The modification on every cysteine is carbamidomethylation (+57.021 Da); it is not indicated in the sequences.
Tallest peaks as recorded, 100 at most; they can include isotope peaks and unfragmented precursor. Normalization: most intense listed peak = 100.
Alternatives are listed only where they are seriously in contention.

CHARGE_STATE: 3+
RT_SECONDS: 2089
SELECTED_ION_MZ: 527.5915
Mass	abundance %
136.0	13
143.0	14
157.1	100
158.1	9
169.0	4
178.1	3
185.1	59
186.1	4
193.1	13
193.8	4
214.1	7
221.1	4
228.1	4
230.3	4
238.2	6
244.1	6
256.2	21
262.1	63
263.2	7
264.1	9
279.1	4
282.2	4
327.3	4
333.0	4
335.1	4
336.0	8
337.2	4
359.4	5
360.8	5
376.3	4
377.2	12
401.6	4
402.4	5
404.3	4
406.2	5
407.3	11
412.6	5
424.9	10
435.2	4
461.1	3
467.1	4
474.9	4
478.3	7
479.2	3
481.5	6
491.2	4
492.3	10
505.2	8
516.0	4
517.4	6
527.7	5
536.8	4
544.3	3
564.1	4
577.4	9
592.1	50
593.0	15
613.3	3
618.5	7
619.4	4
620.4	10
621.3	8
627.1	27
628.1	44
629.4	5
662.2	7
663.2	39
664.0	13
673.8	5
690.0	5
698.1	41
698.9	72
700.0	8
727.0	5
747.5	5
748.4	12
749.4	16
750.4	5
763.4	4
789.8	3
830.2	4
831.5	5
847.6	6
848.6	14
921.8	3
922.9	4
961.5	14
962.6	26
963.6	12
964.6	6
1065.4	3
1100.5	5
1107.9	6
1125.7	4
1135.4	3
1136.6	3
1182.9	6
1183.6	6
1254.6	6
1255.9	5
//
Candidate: ALAAAGYDVEKN(+0.98)N(+0.98)SR (good)
Modifications: deamidation on N12 and deamidation on N13 | Elemental formula: C66H105N19O26 | Calculated monoisotopic mass: 1579.7478 Da | Explained intensity: 52% | Neutral mass: 1579.753 Da | Residues the ladder does not order: A1-L2, G6-Y7, S14-R15
Assigned peaks:
y2	262.1
y3	377.2
y4	492.3
y5	620.4
y6	749.4
y7	848.6
y7^2	424.9
y10	1183.6
y10^2	592.1
y11	1254.6
y11^2	628.1
y12^2	663.2
y13^2	698.9
b2	185.1
b3	256.2
b4	327.3
b7	618.5
b10	961.5
a2 or y1-H2O	157.1
immonium Y	136.0
y6 iso1	750.4

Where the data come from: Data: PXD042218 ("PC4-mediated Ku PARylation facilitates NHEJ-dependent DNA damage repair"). The sample is from Homo sapiens. Sample conditions: strain: Huh7; material: cell lysate; treatment: immunoprecipitation with anti-PC4 antibody; extract: anti-PC4 immunoprecipitate. Proteins were subjected to digestion with trypsin. Instrument and fragmentation method: Orbitrap Fusion, HCD. Fragment m/z values are accurate only to about 0.5.